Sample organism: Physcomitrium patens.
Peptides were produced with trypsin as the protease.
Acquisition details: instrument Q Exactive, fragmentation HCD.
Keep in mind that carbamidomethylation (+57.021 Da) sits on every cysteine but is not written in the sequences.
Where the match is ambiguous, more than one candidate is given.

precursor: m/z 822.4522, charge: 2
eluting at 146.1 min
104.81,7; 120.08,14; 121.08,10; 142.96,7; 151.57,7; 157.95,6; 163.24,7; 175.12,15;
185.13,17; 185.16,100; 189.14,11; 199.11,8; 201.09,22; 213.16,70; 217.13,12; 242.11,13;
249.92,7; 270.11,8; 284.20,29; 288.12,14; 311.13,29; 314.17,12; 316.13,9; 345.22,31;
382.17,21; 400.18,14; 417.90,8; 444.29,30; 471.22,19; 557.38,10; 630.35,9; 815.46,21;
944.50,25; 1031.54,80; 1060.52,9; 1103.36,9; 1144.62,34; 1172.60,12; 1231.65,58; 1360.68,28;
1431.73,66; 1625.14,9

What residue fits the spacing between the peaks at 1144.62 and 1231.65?
The observed gap, 87.03, agrees with the residue mass of serine (S), 87.03.

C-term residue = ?
R = arginine.

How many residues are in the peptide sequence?
The peptide is 15 residues long.

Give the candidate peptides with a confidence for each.
VIAESLSEEEIVGLR
Reliability: 90%

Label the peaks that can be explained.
[(175.12, "y1"), (345.22, "y3"), (444.29, "y4"), (557.38, "y5"), (815.46, "y7"), (944.50, "y8"), (1031.54, "y9"), (1144.62, "y10"), (1231.65, "y11"), (1360.68, "y12"), (1431.73, "y13"), (213.16, "b2"), (284.20, "b3"), (185.16, "a2"), (185.13, "internal IA"), (201.09, "internal AE"), (270.11, "internal AES-H2O"), (288.12, "internal AES"), (314.17, "internal IAE")]

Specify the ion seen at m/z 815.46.
At m/z 815.46: y7, corresponding to the last 7 residues (EEIVGLR), charge 1+.

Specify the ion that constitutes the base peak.
What appears at m/z 185.16 is a2, namely the first 2 residues (VI), charge 1+, minus CO.